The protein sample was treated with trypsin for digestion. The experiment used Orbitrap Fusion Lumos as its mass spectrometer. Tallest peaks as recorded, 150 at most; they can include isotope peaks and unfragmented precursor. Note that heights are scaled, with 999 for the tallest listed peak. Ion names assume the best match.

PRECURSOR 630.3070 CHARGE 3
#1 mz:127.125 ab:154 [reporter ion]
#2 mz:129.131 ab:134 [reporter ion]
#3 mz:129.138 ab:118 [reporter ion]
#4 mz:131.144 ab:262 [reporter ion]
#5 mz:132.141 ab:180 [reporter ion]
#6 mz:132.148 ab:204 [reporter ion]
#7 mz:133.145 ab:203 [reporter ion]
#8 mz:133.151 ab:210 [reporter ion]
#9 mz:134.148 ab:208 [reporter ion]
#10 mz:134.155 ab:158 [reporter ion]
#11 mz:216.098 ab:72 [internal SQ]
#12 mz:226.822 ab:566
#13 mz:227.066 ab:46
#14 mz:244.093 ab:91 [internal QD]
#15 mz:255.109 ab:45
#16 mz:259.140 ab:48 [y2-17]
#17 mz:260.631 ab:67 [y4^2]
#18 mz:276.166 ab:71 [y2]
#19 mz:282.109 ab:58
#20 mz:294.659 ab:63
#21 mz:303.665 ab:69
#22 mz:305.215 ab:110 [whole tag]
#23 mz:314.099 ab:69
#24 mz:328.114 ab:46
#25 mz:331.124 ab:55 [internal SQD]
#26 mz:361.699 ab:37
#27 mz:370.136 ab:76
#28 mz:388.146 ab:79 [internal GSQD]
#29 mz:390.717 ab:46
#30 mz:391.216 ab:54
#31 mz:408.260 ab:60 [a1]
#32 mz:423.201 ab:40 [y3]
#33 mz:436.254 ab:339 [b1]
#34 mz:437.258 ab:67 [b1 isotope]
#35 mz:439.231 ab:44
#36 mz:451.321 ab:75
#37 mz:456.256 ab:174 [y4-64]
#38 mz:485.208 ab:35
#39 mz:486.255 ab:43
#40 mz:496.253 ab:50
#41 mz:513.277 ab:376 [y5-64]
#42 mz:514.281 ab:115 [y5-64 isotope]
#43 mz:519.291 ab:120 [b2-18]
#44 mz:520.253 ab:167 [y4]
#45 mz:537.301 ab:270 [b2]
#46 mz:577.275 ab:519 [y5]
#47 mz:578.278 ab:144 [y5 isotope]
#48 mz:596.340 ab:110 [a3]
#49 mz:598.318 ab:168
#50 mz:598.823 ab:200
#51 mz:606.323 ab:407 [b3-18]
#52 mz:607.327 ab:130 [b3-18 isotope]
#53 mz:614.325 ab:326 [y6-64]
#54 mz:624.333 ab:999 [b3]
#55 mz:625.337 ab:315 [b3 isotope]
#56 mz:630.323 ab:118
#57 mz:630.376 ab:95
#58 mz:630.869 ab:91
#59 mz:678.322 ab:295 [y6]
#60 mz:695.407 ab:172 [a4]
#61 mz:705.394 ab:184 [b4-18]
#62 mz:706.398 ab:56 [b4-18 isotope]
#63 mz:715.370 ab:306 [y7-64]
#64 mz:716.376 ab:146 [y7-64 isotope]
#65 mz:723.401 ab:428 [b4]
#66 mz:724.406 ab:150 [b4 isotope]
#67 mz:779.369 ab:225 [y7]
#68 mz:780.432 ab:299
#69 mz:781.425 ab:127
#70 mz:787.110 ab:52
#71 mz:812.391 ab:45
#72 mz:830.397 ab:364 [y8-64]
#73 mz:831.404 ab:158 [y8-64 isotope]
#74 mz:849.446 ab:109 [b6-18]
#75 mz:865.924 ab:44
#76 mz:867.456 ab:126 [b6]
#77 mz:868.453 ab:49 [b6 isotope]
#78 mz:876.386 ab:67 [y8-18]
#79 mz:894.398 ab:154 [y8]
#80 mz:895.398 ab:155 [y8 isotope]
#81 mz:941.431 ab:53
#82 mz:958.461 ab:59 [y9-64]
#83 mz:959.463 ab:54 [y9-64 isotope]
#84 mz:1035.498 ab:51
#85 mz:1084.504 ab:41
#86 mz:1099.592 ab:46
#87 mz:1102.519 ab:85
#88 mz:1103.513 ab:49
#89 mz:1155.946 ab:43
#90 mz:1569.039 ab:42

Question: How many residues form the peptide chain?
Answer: 15 residues in total.

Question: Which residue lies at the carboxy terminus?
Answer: Arginine (R).

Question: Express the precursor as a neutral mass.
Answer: From (m/z − 1.00728) × 3 we get 1887.899 Da.

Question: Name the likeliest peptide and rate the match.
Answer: [+304.2071]-MTSVGSQDTTGPM[+15.9949]TR 99%

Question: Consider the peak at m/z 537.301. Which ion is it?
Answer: m/z 537.301 corresponds to b2, i.e. the first 2 residues (MT), charge 1+.

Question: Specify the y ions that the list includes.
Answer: y2, y3, y4, y5, y6, y7 and y8.

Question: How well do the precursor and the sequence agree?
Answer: Calculated m/z: 630.3070; error: 0.0 ppm.

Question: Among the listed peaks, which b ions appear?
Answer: b1, b2, b3, b4 and b6.